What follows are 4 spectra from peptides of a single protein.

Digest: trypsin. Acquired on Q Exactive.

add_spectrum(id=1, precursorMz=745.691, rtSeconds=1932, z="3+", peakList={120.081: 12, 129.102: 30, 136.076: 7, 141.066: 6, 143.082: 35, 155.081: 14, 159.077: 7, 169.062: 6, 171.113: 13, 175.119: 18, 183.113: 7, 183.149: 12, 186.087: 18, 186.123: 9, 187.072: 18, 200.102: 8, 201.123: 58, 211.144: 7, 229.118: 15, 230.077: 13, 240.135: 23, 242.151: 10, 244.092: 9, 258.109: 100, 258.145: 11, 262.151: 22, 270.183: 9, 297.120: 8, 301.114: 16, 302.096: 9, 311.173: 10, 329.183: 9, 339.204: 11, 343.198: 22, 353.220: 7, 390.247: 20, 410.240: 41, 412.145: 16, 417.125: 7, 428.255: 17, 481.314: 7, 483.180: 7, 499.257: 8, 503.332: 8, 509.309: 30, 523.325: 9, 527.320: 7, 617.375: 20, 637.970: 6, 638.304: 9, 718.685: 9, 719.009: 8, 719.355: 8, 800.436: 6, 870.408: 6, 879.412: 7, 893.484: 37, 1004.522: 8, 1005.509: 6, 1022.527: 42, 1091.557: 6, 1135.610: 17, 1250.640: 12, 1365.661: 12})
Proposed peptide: AADIQANDADDIEFENIKSR (confident)
Labelled peaks: 258.109: b3 | 1022.527: y8 | 893.484: y7 | 143.082: b2 | 262.151: y2 | 617.375: y5 | 390.247: y3 | 175.119: y1 | 1135.610: y9 | 301.114: AND internal | 1365.661: y11 | 120.081: imm. F | 1250.640: y10 | 302.096: DAD internal | 499.257: b5 | 503.332: y4 | 1004.522: y8-18 | 417.125: DADD internal | 1005.509: y8-17

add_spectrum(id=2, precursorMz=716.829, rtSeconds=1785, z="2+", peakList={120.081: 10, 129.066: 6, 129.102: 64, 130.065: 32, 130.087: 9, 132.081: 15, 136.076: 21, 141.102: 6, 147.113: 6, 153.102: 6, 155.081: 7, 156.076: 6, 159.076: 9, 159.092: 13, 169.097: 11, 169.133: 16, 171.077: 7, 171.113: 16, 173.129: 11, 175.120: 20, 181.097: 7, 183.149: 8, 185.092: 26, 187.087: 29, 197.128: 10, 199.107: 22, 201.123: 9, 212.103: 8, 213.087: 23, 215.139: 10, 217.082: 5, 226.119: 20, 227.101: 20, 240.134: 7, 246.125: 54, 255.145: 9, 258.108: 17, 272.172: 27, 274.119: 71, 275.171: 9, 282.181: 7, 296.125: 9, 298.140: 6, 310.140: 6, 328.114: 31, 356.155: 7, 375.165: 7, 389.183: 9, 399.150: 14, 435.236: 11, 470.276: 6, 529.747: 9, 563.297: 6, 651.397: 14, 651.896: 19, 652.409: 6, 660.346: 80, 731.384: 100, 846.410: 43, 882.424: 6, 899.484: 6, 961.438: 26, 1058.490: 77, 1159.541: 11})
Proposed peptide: SWTPDDAPQYPR (confident)
Labelled peaks: 731.384: y6 | 660.346: y5 | 1058.490: y9 | 274.119: b2 | 246.125: a2 | 846.410: y7 | 328.114: PDD internal | 272.172: y2 | 961.438: y8 | 185.092: PD-28 internal | 213.087: PD internal | 199.107: TP internal | 136.076: imm. Y | 226.119: PQ internal | 175.120: y1 | 171.113: TP-28 internal | 399.150: PDDA internal | 159.092: imm. W | 1159.541: y10 | 435.236: y3 | 169.097: AP internal | 389.183: PQY internal | 529.747: y9(2+) | 255.145: y2-17 | 181.097: TP-18 internal | 375.165: b3 | 563.297: y4 | 141.102: AP-28 internal

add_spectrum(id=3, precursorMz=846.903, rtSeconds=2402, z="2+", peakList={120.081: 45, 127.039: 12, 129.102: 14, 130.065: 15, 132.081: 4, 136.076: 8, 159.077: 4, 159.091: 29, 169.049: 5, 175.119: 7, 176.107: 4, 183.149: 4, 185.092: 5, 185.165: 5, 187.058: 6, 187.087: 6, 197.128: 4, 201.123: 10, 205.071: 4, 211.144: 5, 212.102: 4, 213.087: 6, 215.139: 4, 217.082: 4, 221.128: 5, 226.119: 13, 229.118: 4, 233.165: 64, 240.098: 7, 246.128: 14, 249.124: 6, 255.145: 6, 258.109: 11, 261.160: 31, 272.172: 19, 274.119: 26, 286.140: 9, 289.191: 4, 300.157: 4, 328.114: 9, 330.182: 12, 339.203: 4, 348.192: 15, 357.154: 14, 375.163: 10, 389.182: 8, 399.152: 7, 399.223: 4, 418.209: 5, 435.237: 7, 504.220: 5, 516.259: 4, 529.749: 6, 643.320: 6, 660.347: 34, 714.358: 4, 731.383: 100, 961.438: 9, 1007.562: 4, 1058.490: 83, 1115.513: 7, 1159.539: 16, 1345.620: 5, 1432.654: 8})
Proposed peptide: FISWTPDDAPQYPR (confident)
Labelled peaks: 731.383: y6 | 1058.490: y9 | 233.165: a2 | 120.081: imm. F | 660.347: y5 | 261.160: b2 | 159.091: imm. W | 274.119: SW internal | 272.172: y2 | 1159.539: y10 | 348.192: b3 | 357.154: SWT-18 internal | 226.119: PQ internal | 330.182: b3-18 | 375.163: SWT internal | 201.123: IS internal | 961.438: y8 | 328.114: PDD internal | 389.182: PQY internal | 1432.654: y12 | 136.076: imm. Y | 435.237: y3 | 399.152: PDDA internal | 175.119: y1 | 255.145: y2-17 | 643.320: y5-17 | 213.087: PD internal | 529.749: y9(2+) | 418.209: y3-17 | 185.092: PD-28 internal | 1345.620: y11 | 714.358: b6-18 | 516.259: b4-18

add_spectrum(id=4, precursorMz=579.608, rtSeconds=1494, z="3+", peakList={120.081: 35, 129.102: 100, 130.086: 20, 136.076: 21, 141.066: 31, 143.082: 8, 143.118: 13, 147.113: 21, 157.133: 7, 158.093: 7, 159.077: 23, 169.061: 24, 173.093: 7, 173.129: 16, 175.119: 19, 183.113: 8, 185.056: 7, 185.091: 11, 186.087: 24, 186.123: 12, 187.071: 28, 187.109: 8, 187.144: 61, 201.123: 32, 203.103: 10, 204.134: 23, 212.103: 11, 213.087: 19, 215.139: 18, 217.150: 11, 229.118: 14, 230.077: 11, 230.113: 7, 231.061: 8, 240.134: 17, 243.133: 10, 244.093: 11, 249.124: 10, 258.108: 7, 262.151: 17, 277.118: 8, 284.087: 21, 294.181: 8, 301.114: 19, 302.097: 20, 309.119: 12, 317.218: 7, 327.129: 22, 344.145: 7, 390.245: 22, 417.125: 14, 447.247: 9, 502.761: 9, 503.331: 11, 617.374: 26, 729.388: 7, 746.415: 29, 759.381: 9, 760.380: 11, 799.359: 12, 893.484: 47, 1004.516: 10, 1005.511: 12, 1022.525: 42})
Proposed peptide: ANDADDIEFENIKSR (confident)
Labelled peaks: 893.484: y7 | 1022.525: y8 | 120.081: imm. F | 746.415: y6 | 617.374: y5 | 186.087: b2 | 169.061: b2-17 | 390.245: y3 | 284.087: b3-17 | 302.097: DAD internal | 301.114: b3 | 175.119: y1 | 262.151: y2 | 417.125: DADD internal | 1005.511: y8-18+i | 503.331: y4 | 1004.516: y8-18 | 447.247: y7(2+) | 502.761: y8-18(2+) | 158.093: a2 | 344.145: DDI internal | 729.388: y6-17

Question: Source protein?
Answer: Cofilin (AA0117_g4037, A0A177DJS2, Alternaria alternata).

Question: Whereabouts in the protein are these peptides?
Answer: FISWTPDDAPQYPR (96-109), SWTPDDAPQYPR (98-109), AADIQANDADDIEFENIKSR (127-146), ANDADDIEFENIKSR (132-146).

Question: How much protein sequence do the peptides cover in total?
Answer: 23% of the protein: 34 of 151 residues.